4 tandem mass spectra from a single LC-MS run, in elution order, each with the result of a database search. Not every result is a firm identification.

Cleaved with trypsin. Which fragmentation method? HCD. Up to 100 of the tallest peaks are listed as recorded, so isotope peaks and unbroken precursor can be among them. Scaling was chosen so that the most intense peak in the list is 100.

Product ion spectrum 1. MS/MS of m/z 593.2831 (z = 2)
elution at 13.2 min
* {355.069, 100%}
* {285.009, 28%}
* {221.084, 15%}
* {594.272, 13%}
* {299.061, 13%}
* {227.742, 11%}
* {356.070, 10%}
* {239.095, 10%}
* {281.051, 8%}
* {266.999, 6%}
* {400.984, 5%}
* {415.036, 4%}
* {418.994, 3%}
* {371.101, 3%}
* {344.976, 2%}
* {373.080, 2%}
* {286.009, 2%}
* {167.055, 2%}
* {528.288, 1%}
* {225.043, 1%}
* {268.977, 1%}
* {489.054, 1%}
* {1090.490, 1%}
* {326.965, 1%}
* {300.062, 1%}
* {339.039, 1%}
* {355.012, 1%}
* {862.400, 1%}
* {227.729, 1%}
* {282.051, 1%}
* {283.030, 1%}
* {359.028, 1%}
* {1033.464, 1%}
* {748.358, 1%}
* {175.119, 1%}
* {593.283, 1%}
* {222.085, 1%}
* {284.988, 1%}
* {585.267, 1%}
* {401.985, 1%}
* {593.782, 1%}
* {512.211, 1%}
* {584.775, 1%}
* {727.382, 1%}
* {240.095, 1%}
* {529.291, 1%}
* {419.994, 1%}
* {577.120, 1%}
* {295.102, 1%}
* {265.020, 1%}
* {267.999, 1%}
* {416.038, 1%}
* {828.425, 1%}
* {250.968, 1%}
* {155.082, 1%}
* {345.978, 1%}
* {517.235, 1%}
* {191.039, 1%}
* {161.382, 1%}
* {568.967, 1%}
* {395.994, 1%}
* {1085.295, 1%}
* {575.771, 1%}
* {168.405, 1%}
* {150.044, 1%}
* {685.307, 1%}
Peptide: ENNTAQPQQR
Assignment confidence: 0.60
Marked peaks: 175.119 is y(1); 528.288 is y(4); 727.382 is y(6); 828.425 is y(7); 512.211 is b(5)-H2O; 584.775 is prec-NH3++; 593.283 is prec++; 529.291 is y(4) 13C; 593.782 is prec++ 13C

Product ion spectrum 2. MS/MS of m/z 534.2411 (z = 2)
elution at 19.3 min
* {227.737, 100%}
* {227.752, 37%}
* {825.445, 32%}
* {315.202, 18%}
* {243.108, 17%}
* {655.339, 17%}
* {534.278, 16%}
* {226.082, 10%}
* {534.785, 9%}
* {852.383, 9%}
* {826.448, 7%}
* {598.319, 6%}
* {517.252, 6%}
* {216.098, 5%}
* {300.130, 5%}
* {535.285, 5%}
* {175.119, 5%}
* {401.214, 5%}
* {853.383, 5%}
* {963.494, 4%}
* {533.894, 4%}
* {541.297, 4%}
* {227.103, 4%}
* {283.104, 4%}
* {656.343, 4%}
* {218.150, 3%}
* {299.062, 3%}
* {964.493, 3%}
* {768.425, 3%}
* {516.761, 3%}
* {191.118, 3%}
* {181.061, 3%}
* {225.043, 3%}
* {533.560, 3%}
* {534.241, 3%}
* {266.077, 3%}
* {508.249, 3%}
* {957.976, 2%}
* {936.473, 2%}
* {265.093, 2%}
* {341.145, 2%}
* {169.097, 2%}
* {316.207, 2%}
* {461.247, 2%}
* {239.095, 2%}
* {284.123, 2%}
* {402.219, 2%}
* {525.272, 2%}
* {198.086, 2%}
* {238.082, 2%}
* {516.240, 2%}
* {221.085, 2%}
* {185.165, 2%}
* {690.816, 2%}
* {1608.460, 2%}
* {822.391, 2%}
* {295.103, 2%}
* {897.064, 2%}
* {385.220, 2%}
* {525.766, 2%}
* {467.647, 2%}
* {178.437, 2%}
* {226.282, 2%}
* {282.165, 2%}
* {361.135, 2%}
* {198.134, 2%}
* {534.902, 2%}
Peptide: not identified
Several fragments fit a peptide of similar m/z: NQGLGGPEPAK (2+), giving 218.150 is y(2); 243.108 is b(2); 300.130 is b(3); 315.202 is y(3); 541.297 is y(5); 598.319 is y(6); 655.339 is y(7); 768.425 is y(8); 825.445 is y(9)

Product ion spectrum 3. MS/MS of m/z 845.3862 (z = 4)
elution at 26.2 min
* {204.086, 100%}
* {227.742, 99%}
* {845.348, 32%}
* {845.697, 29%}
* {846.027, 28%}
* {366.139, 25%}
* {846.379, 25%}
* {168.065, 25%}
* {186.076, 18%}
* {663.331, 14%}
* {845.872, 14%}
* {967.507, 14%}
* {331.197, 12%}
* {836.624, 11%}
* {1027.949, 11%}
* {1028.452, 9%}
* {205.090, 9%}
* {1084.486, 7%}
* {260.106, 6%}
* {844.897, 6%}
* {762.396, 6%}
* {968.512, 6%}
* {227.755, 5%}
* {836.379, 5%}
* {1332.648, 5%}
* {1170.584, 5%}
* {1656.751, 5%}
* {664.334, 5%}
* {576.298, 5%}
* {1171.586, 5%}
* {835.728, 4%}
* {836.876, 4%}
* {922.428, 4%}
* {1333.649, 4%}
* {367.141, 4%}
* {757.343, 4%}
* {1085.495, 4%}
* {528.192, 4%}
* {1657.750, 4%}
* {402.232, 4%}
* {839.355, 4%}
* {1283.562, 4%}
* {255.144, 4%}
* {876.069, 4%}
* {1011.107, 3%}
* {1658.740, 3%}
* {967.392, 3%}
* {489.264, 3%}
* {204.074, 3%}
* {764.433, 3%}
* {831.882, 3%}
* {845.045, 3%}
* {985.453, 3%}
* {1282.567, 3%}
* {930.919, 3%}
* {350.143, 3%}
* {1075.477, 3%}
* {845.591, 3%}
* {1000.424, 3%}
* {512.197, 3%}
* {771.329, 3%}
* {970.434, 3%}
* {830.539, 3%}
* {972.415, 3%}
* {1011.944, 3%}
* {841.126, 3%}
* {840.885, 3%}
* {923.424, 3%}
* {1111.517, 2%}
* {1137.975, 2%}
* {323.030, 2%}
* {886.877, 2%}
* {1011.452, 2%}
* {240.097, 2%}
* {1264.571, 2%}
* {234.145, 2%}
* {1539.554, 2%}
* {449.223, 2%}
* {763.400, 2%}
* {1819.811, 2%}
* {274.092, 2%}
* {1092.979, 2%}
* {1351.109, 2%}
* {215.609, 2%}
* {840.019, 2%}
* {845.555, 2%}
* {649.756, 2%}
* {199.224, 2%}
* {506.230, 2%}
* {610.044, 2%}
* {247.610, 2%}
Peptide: EVTSAHTAEETTGSNHSSLDLTSTC(+57.02)VSSSAPSK
Assignment confidence: 0.90
Modified residues: carbamidomethylation on C25; Formula: C135H220N40O59S; Intensity explained: 14%
Marked peaks: 234.145 is y(2); 331.197 is y(3); 402.232 is y(4); 489.264 is y(5); 576.298 is y(6); 663.331 is y(7); 762.396 is y(8); 922.428 is y(9); 970.434 is b(19)++; 1027.949 is b(20)++; 1084.486 is b(21)++; 1282.567 is y(25)-H2O++; 1075.477 is b(21)-H2O++; 840.885 is prec-H2O++++; 841.126 is prec-NH3++++; 664.334 is y(7) 13C; 763.400 is y(8) 13C; 923.424 is y(9) 13C; 1028.452 is b(20)++ 13C

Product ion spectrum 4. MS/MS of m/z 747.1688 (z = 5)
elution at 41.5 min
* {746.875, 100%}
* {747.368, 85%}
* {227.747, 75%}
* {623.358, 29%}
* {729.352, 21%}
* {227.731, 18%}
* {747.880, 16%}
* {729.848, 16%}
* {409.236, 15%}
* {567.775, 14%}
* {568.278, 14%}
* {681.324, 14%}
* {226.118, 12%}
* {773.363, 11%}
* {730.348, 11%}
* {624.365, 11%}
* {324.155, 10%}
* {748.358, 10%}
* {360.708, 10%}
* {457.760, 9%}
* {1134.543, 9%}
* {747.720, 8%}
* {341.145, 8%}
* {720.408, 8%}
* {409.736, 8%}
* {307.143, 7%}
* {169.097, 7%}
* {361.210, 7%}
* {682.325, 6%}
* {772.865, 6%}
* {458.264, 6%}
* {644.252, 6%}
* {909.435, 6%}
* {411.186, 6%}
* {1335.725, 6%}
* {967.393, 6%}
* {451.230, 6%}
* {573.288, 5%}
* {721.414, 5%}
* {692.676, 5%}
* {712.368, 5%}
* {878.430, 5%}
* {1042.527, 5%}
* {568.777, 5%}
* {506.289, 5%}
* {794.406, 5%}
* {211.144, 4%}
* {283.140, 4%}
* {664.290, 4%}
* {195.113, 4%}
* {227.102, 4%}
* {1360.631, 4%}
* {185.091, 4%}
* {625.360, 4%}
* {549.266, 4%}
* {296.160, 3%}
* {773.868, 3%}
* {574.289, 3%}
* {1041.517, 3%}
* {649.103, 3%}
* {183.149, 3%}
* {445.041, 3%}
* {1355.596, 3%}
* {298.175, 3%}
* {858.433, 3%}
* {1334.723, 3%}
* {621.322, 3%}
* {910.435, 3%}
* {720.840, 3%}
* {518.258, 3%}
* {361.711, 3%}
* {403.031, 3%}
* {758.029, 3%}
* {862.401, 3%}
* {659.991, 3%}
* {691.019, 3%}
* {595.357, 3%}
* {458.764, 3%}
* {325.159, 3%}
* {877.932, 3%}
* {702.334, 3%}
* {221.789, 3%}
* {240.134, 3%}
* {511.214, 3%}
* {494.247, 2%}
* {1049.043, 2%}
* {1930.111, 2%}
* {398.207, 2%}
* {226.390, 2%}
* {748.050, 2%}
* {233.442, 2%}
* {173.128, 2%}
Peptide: APMPLLPPPPPPEPQSSEDPISPPEPQDLSSSIC(+57.02)K
Assignment confidence: 0.90
Modified residues: carbamidomethylation on C34; Formula: C165H259N39O55S2; Intensity explained: 35%
Marked peaks: 307.143 is y(2); 681.324 is y(6); 794.406 is y(7); 909.435 is y(8); 1134.543 is y(10); 567.775 is y(10)++; 1360.631 is y(12); 729.352 is y(13)++; 772.865 is y(14)++; 877.932 is y(16)++; 169.097 is b(2); 623.358 is b(6); 720.408 is b(7); 1334.723 is b(13); 664.290 is y(6)-NH3; 720.840 is y(13)-NH3++; 298.175 is int PIS; 324.155 is int PPE; 341.145 is int PQD; 411.186 is int SPPE; 518.258 is int PPPPE; 549.266 is int PPEPQ; 621.322 is int PISPPE; 644.252 is int PQSSED; 325.159 is int PPE 13C; 568.278 is y(10)++ 13C; 568.777 is y(10)++ 13C2; 624.365 is b(6) 13C; 682.325 is y(6) 13C; 721.414 is b(7) 13C; 729.848 is y(13)++ 13C; 730.348 is y(13)++ 13C2; 773.363 is y(14)++ 13C; 773.868 is y(14)++ 13C2; 878.430 is y(16)++ 13C; 910.435 is y(8) 13C